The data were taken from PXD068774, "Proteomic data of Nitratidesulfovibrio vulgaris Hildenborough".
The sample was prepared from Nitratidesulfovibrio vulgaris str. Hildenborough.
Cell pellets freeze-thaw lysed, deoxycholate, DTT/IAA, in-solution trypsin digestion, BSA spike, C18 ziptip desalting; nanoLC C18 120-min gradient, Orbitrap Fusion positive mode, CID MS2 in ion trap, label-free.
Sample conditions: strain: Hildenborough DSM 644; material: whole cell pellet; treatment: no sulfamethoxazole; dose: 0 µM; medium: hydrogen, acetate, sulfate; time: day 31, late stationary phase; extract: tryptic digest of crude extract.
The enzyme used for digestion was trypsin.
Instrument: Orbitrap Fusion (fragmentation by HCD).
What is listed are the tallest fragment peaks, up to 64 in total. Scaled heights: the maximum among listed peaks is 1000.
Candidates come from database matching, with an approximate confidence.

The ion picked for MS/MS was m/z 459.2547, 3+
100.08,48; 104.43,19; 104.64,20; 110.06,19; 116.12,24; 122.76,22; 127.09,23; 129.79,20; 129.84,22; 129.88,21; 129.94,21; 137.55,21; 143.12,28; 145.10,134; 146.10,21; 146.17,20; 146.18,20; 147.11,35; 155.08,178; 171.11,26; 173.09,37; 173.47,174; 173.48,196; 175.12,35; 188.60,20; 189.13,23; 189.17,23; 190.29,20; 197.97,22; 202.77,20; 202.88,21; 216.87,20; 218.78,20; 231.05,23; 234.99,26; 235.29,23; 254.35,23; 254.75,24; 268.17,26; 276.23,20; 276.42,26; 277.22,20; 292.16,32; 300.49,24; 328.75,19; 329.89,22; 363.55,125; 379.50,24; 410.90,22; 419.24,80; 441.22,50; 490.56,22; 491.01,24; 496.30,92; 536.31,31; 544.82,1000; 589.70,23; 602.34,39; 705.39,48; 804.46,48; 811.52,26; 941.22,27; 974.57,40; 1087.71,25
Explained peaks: [(175.12, "y1 +R"), (419.24, "y3 +PF"), (496.30, "y8++"), (544.82, "y9++ +P"), (363.55, "y9+++"), (602.34, "y10++ +D"), (173.09, "b2 +AT"), (705.39, "y5-NH3"), (804.46, "y6-NH3"), (974.57, "y8-NH3"), (536.31, "y9-NH3++"), (155.08, "b2-H2O"), (145.10, "a2"), (143.12, "GI-CO internal"), (171.11, "GI internal"), (268.17, "PGI internal")]
What it could be:
* ATDPGIVFRPFR [90%]
Modifications: none
Molecular formula: C64H98N18O16
Calculated monoisotopic mass: 1374.7408 Da
Precursor mass error: +1.1 ppm
Cleavages seen: 5 of 11
Source protein: Bifunctional chorismate mutase/prephenate dehydratase (DVU_0462, Q72EV6)
Residues: 51-62
Neutral mass: 1374.742 Da